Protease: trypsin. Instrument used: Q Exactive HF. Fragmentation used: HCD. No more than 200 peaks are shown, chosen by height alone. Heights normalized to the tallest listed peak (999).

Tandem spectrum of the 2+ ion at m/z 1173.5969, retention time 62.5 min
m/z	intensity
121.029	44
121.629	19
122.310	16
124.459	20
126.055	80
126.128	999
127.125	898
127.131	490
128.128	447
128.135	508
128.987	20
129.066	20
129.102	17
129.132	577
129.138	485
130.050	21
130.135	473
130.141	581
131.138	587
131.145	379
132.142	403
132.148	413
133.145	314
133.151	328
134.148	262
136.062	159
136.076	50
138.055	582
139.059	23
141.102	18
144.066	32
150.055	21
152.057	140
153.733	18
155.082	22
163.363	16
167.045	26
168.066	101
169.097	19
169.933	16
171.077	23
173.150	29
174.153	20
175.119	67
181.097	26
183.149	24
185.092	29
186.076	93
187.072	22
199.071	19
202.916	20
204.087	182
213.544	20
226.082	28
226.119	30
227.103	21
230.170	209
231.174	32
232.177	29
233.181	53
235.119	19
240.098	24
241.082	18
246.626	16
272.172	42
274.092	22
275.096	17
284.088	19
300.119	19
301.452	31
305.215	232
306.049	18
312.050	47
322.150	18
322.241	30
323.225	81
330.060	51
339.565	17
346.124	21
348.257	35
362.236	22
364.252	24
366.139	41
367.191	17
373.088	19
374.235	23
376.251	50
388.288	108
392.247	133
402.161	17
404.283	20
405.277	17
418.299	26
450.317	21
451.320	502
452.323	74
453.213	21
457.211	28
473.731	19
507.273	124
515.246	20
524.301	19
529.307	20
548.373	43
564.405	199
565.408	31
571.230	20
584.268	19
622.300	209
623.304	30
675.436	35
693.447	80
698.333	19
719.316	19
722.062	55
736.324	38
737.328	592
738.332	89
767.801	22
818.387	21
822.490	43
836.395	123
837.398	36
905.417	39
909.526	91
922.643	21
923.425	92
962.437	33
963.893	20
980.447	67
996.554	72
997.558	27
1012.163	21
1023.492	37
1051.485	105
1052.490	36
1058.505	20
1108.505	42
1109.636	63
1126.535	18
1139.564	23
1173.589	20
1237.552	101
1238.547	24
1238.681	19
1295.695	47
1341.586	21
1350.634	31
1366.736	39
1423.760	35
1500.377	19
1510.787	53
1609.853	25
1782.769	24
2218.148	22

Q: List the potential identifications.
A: [+304.2071]-SDDDVSGAGELSSEELK[+304.2071] - 0.99

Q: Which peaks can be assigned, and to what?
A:
  126.128 reporter
  127.125 reporter
  737.328 b4
  131.138 reporter
  130.141 reporter
  129.132 reporter
  128.135 reporter
  451.320 y1
  127.131 reporter
  129.138 reporter
  130.135 reporter
  128.128 reporter
  132.148 reporter
  132.142 reporter
  131.145 reporter
  133.151 reporter
  133.145 reporter
  134.148 reporter
  305.215 tag ion
  622.300 b3
  564.405 y2
  392.247 b1
  507.273 b2
  836.395 b5
  1051.485 b8
  1237.552 b10
  923.425 b6
  909.526 y5
  738.332 b4 13C
  693.447 y3
  452.323 y1 13C
  996.554 y6
  980.447 b7
  1109.636 y7
  1510.787 y12
  1295.695 y9
  822.490 y4
  1108.505 b9
  1366.736 y10
  905.417 b6-H2O
  1023.492 a8
  1052.490 b8 13C
  837.398 b5 13C
  675.436 y3-H2O
  1423.760 y11
  962.437 b7-H2O
  1350.634 b11
  565.408 y2 13C
  623.304 b3 13C
  997.558 y6 13C
  1609.853 y13
  1238.547 b10 13C
  1782.769 b15
  364.252 a1
  187.072 GE internal
  346.124 SEE internal
  818.387 b5-H2O
  1173.589 prec²⁺
  129.066 GA internal
  719.316 b4-H2O
  1238.681 y8

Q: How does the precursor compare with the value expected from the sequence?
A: The error is +2.6 ppm relative to the theoretical m/z of 1173.5938.